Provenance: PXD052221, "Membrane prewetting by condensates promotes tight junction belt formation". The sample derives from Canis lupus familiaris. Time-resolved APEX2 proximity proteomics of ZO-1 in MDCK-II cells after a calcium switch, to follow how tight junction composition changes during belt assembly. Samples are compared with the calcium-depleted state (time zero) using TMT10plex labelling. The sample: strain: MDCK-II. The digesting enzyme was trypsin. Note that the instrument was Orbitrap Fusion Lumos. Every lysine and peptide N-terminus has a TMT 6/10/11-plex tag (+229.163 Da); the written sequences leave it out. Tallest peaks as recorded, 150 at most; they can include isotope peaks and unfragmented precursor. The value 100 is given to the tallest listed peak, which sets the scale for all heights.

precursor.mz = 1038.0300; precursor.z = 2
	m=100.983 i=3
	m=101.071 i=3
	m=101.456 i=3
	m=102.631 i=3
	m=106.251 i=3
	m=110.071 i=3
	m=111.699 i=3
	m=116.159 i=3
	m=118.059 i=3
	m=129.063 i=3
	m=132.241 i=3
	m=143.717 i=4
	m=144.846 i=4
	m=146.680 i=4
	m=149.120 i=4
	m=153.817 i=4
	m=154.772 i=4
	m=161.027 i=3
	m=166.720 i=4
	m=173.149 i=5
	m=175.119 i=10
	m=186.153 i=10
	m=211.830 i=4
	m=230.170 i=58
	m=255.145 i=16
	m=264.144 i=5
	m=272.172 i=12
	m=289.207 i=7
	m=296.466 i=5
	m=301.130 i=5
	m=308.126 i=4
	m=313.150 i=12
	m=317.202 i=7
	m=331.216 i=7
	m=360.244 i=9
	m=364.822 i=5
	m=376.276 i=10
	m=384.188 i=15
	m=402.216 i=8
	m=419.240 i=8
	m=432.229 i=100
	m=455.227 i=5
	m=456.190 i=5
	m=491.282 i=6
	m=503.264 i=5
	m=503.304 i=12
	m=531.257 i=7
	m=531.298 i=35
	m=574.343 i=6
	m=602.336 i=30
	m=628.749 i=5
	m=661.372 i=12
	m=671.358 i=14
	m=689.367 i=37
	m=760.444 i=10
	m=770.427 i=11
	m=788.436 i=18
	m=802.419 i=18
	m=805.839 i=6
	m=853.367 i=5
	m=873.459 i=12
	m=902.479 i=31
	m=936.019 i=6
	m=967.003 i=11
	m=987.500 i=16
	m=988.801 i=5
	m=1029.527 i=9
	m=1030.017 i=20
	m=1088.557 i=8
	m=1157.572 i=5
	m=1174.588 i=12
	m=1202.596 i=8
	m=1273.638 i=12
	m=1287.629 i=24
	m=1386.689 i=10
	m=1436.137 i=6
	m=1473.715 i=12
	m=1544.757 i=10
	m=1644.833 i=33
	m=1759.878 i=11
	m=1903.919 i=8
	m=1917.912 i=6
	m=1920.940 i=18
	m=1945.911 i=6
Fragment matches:
175.119: y1 +R
272.172: y2 +P
419.240: y3 +F
802.419: y7
873.459: y8 +A
987.500: y9 +N
1287.629: y11 +NW
1386.689: y12 +V
1473.715: y13 +S
1544.757: y14 +A
317.202: b1 +S
432.229: b2 +D
531.298: b3 +V
602.336: b4 +A
689.367: b5 +S
788.436: b6 +V
902.479: b7 +N
1088.557: b8 +W
1202.596: b9 +N
1273.638: b10 +A
255.145: y2-NH3
402.216: y3-NH3
671.358: b5-H2O
770.427: b6-H2O
289.207: a1
503.304: a3
574.343: a4
661.372: a5
760.444: a6
301.130: internal-NW
313.150: internal-PSQ
384.188: internal-APSQ
531.257: internal-PSQAF
101.071: imm Q
230.170: whole tag
Top hit: SDVASVNWNAPSQAFPR [0.99]
Theoretical neutral mass: 2074.0435 Da
Mass error: +0.9 ppm
Intensity explained: 66%
Bond coverage: 13 of 16
Species: Canis lupus
Order not shown by the fragments: P11-A14